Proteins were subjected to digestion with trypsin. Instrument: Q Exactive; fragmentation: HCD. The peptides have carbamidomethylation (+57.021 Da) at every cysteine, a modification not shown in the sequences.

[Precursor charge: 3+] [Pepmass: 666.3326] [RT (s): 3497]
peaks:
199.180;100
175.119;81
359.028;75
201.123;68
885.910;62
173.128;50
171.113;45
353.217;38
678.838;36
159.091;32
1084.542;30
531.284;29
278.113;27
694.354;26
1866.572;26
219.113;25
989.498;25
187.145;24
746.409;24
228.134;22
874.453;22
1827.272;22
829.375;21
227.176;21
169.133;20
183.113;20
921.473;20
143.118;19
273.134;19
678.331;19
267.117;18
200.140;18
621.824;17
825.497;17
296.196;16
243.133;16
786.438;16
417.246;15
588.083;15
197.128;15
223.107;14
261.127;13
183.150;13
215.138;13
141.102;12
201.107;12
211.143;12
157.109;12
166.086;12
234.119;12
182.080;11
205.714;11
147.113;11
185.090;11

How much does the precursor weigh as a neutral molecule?
A neutral mass of 1995.976 Da follows from (m/z − 1.00728) × 3.

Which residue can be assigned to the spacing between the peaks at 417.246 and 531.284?
A residue mass of 114.043, that of asparagine (N), matches the observed gap of 114.038.

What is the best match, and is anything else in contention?
#1 LINWDDRYNLYNIER	0.99

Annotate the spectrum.
157.109	y1-H2O
159.091	imm. W
175.119	y1
199.180	a2
227.176	b2
417.246	y3
531.284	y4
678.331	y10(2+)
694.354	y5
885.910	y13(2+)
921.473	y7
1084.542	y8

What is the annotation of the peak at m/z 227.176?
The ion observed at m/z 227.176 is b2. It represents the first 2 residues (LI), charge 1+.